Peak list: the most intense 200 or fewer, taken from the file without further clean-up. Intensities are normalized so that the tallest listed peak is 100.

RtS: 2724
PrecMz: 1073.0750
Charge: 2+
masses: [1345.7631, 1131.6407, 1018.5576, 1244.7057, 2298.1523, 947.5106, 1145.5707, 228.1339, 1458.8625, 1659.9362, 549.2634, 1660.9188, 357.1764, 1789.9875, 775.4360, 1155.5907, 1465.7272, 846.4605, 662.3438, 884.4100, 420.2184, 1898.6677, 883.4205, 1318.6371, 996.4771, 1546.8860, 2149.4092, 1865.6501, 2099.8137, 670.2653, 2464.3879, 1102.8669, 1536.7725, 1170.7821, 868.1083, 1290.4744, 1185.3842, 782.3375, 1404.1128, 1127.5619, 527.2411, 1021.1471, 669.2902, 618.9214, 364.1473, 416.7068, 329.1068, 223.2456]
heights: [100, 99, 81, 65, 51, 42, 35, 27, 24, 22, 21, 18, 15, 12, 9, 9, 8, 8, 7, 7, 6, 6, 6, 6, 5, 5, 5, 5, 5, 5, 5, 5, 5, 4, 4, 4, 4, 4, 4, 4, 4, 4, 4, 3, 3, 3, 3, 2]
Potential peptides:
  NIEEGGSLTIIATALIETGSR [99%]
Mods: none | Elemental formula: C91H157N25O34 | Calculated monoisotopic mass: 2144.1325 Da | Intensity explained: 73% | Bond coverage: 14 of 20 | Protein match: Transcription termination factor Rho (rho, P56466) | Species: Helicobacter pylori | Precursor neutral mass: 2144.135 Da | Residues whose order the peaks leave open: N1-I2, G5-S7, T18-R21
Fragment ions:
m/z 420.2184: y4
m/z 549.2634: y5 +E
m/z 662.3438: y6 +I
m/z 775.4360: y7 +L
m/z 846.4605: y8 +A
m/z 947.5106: y9 +T
m/z 1018.5576: y10 +A
m/z 1131.6407: y11 +I
m/z 1244.7057: y12 +I
m/z 1345.7631: y13 +T
m/z 1458.8625: y14 +L
m/z 1659.9362: y17 +GGS
m/z 228.1339: b2 +NI
m/z 357.1764: b3 +E
m/z 1127.5619: b11
m/z 669.2902: b7-H2O
m/z 670.2653: b7-NH3
m/z 883.4205: b9-H2O
m/z 884.4100: b9-NH3
m/z 996.4771: b10-H2O
m/z 1660.9188: y17 13C

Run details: Sample conditions: organism: Helicobacter pylori. Cleaved with trypsin.